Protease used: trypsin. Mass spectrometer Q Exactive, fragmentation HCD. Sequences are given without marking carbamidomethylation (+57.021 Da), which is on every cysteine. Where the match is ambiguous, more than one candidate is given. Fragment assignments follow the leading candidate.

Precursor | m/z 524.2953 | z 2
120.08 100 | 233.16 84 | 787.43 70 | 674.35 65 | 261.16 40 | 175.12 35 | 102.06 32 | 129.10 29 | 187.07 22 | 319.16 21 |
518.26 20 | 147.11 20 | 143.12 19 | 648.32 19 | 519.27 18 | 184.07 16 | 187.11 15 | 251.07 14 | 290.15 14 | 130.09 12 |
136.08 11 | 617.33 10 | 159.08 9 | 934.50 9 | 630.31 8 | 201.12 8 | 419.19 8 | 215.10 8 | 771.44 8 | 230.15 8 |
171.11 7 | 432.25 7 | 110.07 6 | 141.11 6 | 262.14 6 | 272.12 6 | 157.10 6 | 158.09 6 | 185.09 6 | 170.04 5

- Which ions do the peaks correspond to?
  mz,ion
120.08,imm F
233.16,a2
787.43,y7
674.35,y6
261.16,b2
175.12,y1
102.06,imm E
129.10,int GV-CO
518.26,y4
143.12,int LG-CO
290.15,y2
617.33,y5
934.50,y8
419.19,y3
171.11,int LG
157.10,int GV
158.09,y1-NH3

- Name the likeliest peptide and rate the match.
  LFLGVVEDR
ID confidence: 99%

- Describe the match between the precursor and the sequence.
  The calculated m/z is 524.2953, so the error is 0.0 ppm.